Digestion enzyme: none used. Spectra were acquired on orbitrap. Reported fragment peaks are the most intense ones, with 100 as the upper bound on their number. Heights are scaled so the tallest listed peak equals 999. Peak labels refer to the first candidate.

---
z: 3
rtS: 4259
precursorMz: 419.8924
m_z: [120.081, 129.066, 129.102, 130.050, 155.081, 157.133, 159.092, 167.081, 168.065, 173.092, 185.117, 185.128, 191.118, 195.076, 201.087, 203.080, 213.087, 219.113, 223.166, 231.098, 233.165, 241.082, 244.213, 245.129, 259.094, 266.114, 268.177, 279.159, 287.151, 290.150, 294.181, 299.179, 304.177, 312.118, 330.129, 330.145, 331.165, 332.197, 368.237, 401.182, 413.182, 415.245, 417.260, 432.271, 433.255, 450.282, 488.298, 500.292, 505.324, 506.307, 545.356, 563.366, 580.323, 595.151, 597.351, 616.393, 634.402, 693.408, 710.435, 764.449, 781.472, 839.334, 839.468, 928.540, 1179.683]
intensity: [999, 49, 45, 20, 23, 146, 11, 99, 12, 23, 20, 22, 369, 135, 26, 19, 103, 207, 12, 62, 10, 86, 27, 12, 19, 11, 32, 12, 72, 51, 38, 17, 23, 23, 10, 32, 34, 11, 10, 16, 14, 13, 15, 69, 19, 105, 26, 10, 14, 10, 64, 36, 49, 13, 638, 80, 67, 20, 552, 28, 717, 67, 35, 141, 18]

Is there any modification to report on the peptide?
No, none.

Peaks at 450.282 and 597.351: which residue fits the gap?
Gap of 147.069 observed, consistent with residue mass 147.068 for phenylalanine (F).

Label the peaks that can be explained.
294.181: y2 +KF | 450.282: y3 +R | 597.351: y4 +F | 299.179: y4 2+ | 710.435: y5 +I | 781.472: y6 +A | 928.540: y7 +F | 500.292: y8 2+ +A | 259.094: b2 +EE | 330.129: b3 +A | 432.271: y3-H2O | 433.255: y3-NH3 | 580.323: y4-NH3 | 693.408: y5-NH3 | 764.449: y6-NH3 | 241.082: b2-H2O | 312.118: b3-H2O | 231.098: a2 | 157.133: int. AI-CO | 173.092: int. EA-CO | 185.128: int. AI | 191.118: int. AF-CO | 201.087: int. EA | 219.113: int. AF | 290.150: int. AFA | 304.177: int. FR | 332.197: int. FAI | 417.260: int. IFR | 488.298: int. AIFR | 545.356: int. IFRK | 120.081: imm(F)

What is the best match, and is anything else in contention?
EEAFAIFRKF, probability 99%